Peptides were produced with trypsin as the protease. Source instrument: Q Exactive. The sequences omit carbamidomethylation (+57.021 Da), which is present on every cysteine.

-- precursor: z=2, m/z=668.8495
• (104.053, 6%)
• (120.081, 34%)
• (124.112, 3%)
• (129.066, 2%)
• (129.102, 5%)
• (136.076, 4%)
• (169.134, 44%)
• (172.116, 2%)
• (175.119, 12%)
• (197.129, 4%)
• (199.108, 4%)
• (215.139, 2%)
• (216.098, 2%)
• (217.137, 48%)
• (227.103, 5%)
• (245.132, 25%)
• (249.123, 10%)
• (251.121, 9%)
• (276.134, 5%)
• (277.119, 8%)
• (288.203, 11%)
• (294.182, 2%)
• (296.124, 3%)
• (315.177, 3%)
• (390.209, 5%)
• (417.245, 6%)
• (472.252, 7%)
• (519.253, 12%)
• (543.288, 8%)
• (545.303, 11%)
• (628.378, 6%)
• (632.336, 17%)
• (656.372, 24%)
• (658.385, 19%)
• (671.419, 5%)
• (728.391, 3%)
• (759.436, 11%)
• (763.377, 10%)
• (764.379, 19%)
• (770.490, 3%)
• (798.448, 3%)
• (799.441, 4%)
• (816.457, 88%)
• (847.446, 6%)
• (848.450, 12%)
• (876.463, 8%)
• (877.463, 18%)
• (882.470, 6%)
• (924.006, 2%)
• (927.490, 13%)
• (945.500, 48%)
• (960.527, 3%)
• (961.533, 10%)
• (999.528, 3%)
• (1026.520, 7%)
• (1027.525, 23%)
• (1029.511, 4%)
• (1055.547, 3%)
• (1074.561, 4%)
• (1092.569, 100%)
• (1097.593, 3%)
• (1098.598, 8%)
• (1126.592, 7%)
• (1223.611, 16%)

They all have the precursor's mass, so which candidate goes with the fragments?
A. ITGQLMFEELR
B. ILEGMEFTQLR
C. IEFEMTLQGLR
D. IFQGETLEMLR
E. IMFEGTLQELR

Answer: E
Matching the b and y ions to the spectrum gives 5 for A, 3 for B, 5 for C, 3 for D and 11 for E.

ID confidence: almost certain
Assigned peaks: y1 (175.12); y2 (288.20); y3 (417.25); y4 (545.30); y5 (658.39); y6 (759.44); y7 (816.46); y8 (945.50); y9 (1092.57); y10 (1223.61); b2 (245.13); y7-H2O (798.45); y8-H2O (927.49); y9-H2O (1074.56); a2 (217.14); internal-TL-H2O (197.13); internal-TL (215.14); internal-FE-CO (249.12); internal-FE (277.12); imm(M) (104.05); imm(F) (120.08)
Probably co-isolated: SRIDALPESGVLMLENTR (3+), giving y3 (390.21); b4 (472.25); y4 (519.25); b5 (543.29); y5 (632.34); b6 (656.37); y6 (763.38); y7 (876.46); b8 (882.47); b10 (1026.52)